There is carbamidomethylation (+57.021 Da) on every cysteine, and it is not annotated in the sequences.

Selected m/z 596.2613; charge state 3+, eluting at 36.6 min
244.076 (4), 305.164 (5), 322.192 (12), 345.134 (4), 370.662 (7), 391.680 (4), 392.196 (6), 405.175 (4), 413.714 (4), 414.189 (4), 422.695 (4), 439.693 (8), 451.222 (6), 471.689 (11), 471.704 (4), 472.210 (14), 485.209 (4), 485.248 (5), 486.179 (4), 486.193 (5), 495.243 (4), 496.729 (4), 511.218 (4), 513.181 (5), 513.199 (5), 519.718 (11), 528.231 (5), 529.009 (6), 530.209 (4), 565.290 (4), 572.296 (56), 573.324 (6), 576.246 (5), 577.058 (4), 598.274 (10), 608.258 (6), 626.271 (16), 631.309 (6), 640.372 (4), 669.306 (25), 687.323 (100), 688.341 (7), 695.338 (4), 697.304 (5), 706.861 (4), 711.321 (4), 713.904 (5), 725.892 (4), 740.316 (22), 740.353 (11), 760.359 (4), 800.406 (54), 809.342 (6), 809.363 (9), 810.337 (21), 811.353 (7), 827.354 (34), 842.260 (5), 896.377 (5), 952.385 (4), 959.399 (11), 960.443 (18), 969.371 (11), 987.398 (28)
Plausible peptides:
1. CTNHINSCIDSYFR, near certain
Theoretical neutral mass: 1785.7563 Da
Error: +3.2 ppm
Backbone bonds with an ion: 9 of 13
From protein: Acetyl-coenzyme A carboxylase carboxyl transferase subunit beta, chloroplastic (accD, P56765)
Residues: 150-163
Taxon: Arabidopsis thaliana
Precursor neutral mass: 1785.762 Da
Termini: one end was not made by the enzyme
Assigned peaks:
244.076: b2-H2O
305.164: y2-NH3
322.192: y2
370.662: b6^2+
392.196: y6-NH3^2+
405.175: b7-H2O^2+
471.704: y7-H2O^2+
472.210: y7-NH3^2+
485.248: y3
513.181: b4
513.199: int DSYF
572.296: y4
608.258: b10^2+
626.271: b5
669.306: y5-H2O
687.323: y5
740.316: b6
800.406: y6
809.342: b7-H2O
810.337: b7-NH3
827.354: b7
960.443: y7
969.371: b8-H2O
987.398: b8

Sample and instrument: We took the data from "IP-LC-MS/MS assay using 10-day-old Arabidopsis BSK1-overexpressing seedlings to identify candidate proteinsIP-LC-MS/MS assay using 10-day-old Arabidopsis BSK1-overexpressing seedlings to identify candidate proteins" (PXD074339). Source species: Arabidopsis thaliana. The sample: material: seedlings; time: 10 days; extract: anti-GFP immunoprecipitation. Protein digestion was performed with trypsin. The spectra come from timsTOF Pro, and fragmentation was by CID.